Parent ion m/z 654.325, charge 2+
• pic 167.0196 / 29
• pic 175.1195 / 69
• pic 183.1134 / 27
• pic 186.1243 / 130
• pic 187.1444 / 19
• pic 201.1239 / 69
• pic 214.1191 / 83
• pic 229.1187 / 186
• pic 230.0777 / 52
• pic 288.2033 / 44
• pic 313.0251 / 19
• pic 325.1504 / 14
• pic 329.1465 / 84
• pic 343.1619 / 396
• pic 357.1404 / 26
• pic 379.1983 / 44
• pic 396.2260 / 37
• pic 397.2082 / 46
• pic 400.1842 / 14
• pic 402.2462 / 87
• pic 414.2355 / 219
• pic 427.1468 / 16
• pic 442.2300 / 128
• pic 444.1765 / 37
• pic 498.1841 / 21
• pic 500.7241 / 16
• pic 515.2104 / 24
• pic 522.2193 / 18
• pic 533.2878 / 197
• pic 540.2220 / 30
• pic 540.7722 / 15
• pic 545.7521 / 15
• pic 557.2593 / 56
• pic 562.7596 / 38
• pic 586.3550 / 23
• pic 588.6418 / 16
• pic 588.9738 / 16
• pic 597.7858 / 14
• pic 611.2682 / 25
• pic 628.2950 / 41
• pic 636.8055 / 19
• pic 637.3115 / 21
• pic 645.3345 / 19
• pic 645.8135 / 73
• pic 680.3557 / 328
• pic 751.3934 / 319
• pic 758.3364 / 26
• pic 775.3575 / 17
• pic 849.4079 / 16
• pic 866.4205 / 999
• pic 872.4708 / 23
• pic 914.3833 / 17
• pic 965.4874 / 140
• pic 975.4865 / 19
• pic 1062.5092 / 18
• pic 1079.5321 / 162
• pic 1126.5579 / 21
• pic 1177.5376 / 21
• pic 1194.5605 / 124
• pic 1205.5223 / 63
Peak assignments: y1 = 175.1195 | internal-NV-28 = 186.1243 | a2 = 201.1239 | internal-NV = 214.1191 | b2 = 229.1187 | internal-DN = 230.0777 | y2 = 288.2033 | b3-18 = 325.1504 | internal-DNV = 329.1465 | b3 = 343.1619 | internal-NVDA = 400.1842 | y3 = 402.2462 | a4 = 414.2355 | b4 = 442.2300 | internal-DNVD = 444.1765 | y4 = 533.2878 | b5 = 557.2593 | y10^2 = 597.7858 | b6-17 = 611.2682 | b6 = 628.2950 | p-17^2 = 645.8135 | y5 = 680.3557 | y6 = 751.3934 | b7-17 = 758.3364 | b7 = 775.3575 | y7 = 866.4205 | y8 = 965.4874 | y9-17 = 1062.5092 | y9 = 1079.5321 | y10-17 = 1177.5376 | y10 = 1194.5605
Top hit: IDNVDAFMNIR
Reliability: firm, 99%
Other candidates: nothing close
Molecular formula: C56H90N16O18S
Source protein: U7 snRNA-associated Sm-like protein LSm10 (LSM10, Q969L4)
Observed mass: 1306.635 Da
Order taken from the database: none

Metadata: Sample: Homo sapiens. The digesting enzyme was trypsin. The technique used to fragment the peptides was HCD.